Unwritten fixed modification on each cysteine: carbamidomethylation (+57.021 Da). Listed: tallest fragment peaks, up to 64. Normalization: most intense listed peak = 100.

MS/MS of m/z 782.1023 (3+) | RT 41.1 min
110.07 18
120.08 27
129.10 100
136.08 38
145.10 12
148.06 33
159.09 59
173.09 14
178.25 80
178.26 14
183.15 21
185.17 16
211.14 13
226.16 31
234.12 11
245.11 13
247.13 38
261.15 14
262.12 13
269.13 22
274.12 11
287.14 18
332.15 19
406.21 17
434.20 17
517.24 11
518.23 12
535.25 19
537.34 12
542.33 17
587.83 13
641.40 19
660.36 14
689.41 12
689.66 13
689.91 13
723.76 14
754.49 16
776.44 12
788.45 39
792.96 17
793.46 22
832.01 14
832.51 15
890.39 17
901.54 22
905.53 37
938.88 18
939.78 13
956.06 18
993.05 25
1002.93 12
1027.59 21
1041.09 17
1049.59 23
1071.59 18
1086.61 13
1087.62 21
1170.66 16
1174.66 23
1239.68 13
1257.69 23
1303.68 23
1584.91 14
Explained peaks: 120.08 = imm(F); 145.10 = a2; 148.06 = y1; 159.09 = imm(W); 173.09 = b2; 183.15 = internal-PI-CO; 211.14 = internal-PI; 226.16 = internal-PK; 234.12 = internal-NF-CO; 247.13 = y2; 262.12 = internal-NF; 269.13 = b3-H2O; 274.12 = internal-SW; 287.14 = b3; 406.21 = a4; 434.20 = b4; 517.24 = b5-H2O; 518.23 = b5-NH3; 535.25 = b5; 537.34 = internal-PKPIT; 587.83 = y10++; 660.36 = y6; 776.44 = parent-NH3+++; 788.45 = y7; 792.96 = y14++; 793.46 = y14++ M+1; 901.54 = y8; 905.53 = y16++; 956.06 = y17++; 993.05 = b18++; 1041.09 = b19-NH3++; 1049.59 = b19++; 1071.59 = b10; 1086.61 = y19++; 1087.62 = y9; 1170.66 = b11; 1174.66 = y10; 1239.68 = b12-H2O; 1257.69 = b12; 1584.91 = y14
Peptide: ATNFTPKPITVSWLKDGKLVE [high, 99%]
Mods: none; Elemental formula: C109H174N26O31; Calculated monoisotopic mass: 2343.2838 Da; Precursor mass error: +0.5 ppm; Intensity explained: 59%; Bonds covered: 14 of 20; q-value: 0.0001; Measured neutral mass: 2343.285 Da

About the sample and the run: The sample was taken from Homo sapiens. The study examines how ACAD10 and ACAD11 metabolize 4-hydroxy fatty acids and how ACAD10 is internally cleaved during maturation. This dataset contains proteomic analysis of HA-tagged ACAD10 pulled down from HepG2 cells, used to map the internal cleavage site of ACAD10 by searching with trypsin or GluC (semi-specific) digestion settings. HA/SBP-tagged ACAD10 affinity-purified from HepG2 lysate with anti-HA or streptavidin beads; S-Trap digestion with trypsin/LysC; nano-LC reversed-phase C18 gradient; Orbitrap Fusion Lumos DDA with HCD, Orbitrap MS1/MS2; Proteome Discoverer Sequest search. Recorded for this sample: material: cell lysate affinity pull-down; extract: anti-HA pull-down. The proteins were cleaved with Glu-C. The instrument in this experiment was Orbitrap Fusion Lumos; ions were fragmented by HCD.